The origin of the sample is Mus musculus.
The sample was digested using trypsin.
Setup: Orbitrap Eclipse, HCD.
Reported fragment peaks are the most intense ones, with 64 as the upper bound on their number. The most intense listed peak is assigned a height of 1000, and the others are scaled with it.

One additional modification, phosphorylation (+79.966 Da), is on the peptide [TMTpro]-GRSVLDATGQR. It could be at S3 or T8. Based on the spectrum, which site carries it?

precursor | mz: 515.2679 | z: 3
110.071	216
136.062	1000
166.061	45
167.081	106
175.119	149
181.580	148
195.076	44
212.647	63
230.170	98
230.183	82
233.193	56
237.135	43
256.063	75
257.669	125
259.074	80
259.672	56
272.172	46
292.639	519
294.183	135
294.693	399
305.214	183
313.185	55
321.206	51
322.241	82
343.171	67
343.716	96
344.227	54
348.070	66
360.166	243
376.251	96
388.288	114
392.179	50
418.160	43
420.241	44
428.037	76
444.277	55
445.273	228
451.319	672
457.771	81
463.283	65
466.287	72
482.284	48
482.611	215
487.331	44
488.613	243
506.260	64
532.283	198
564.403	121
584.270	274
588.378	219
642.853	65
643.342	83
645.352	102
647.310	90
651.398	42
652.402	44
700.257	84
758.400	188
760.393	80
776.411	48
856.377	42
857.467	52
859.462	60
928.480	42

Looking at y5 at 532.283, y6 at 647.310 and y7 at 760.393, the match is with S3, not with T8. The modification resides on S3; written in full, [TMTpro]-GRS[Phospho]VLDATGQR.

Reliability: very high, 99%
Fragment matches: 175.119 -> y1 +R | 532.283 -> y5 | 647.310 -> y6 +D | 760.393 -> y7 +L | 859.462 -> y8 +V | 259.672 -> b2++ +[TMTpro]-GR | 343.171 -> b3++ +S[Phospho] | 928.480 -> y9-H3PO4 | 294.183 -> b3-H3PO4++ | 343.716 -> b4-H3PO4++ | 457.771 -> b6-H3PO4++ | 482.611 -> precursor-H3PO4+++ | 305.214 -> tag ion